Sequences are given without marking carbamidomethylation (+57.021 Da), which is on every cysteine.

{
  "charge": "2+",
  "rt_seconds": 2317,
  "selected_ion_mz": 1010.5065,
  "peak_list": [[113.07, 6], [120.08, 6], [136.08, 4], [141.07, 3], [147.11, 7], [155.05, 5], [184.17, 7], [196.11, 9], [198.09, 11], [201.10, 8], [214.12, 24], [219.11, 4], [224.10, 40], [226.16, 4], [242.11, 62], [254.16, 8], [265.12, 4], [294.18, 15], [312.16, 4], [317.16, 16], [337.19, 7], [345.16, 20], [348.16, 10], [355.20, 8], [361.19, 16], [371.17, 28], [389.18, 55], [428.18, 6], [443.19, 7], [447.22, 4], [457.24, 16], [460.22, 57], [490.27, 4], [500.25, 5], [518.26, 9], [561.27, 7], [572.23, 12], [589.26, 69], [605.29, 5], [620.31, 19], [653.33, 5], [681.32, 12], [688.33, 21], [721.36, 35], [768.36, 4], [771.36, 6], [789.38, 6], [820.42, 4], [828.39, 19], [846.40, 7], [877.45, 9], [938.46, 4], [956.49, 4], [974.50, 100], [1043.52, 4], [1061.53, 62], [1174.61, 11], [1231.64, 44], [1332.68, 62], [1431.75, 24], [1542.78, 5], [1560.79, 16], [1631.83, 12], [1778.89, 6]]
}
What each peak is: y1 +K (147.11), y2 +F (294.18), y3 +Y (457.24), y4 +Y (620.31), y5 +T (721.36), y6 +V (820.42), y7 +G (877.45), y8 +P (974.50), y9 +S (1061.53), y10 +L (1174.61), y11 +G (1231.64), y12 +T (1332.68), y13 +V (1431.75), y14 +E (1560.79), y15 +A (1631.83), y16 +F (1778.89), b1 +(+26)-N (141.07), b2 +T (242.11), b3 +F (389.18), b4 +A (460.22), b5 +E (589.26), b6 +V (688.33), b7 +T (789.38), b8 +G (846.40), y8-18 (956.49), y9-18 (1043.52), y14-18 (1542.78), b2-18 (224.10), b3-18 (371.17), b4-17 (443.19), b5-17 (572.23), b7-18 (771.36), b8-18 (828.39), a2 (214.12), a3 (361.19), a5 (561.27), int FA (219.11), int TY (265.12), int FAE (348.16), int GLSP (355.20), int TYY (428.18), int FAEV (447.22), int PGVTY (518.26), int PGVTYY (681.32), Imm-F (120.08), Imm-Y (136.08)
First choice: (+26)-NTFAEVTGLSPGVTYYFK
Match probability: 0.90
Modifications: an acetaldehyde adduct on the N-terminus; Precursor error: -0.2 ppm; Matched intensity: 88%; Bond coverage: 17 of 17; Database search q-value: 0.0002; From protein: Fibronectin (FN1, P02751); Location: 959-976; Organism: Homo sapiens

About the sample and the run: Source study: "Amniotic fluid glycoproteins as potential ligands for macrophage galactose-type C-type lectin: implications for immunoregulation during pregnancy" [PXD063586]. Taxon: Homo sapiens. Sample conditions: material: amniotic fluid. enzyme=trypsin. MS used: Orbitrap Exploris 480.